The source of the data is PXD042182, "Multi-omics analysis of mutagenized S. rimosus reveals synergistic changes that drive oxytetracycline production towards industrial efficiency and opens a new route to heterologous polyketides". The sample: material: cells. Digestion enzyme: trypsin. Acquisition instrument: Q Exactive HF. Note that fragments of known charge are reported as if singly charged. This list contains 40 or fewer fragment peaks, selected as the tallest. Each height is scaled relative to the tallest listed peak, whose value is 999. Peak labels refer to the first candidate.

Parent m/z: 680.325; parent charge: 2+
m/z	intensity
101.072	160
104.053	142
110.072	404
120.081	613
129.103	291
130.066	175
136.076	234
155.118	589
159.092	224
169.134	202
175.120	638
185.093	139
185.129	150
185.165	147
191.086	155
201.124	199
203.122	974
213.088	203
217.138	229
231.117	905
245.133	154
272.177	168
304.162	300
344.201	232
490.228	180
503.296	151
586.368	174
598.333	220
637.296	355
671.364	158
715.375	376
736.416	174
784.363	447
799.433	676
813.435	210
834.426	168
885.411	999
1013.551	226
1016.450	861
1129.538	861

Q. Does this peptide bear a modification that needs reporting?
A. No, none.

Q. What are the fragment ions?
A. 175.12 y1 +R; 304.16 y2 +E; 490.23 y4 +GE; 637.30 y5 +F; 784.36 y6 +F; 885.41 y7 +T; 1016.45 y8 +M; 1129.54 y9 +L; 231.12 b2 +VM; 344.20 b3 +L; 203.12 a2; 217.14 int. ML-CO; 245.13 int. ML; 104.05 Imm-M; 120.08 Imm-F

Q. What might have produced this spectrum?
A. VMLMTFFGEER
Reliability: firm

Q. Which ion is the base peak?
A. At m/z 885.411 the ion is y7, which denotes the last 7 residues (TFFGEER), charge 1+.

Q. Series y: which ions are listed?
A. y1, y2, y4, y5, y6, y7, y8 and y9.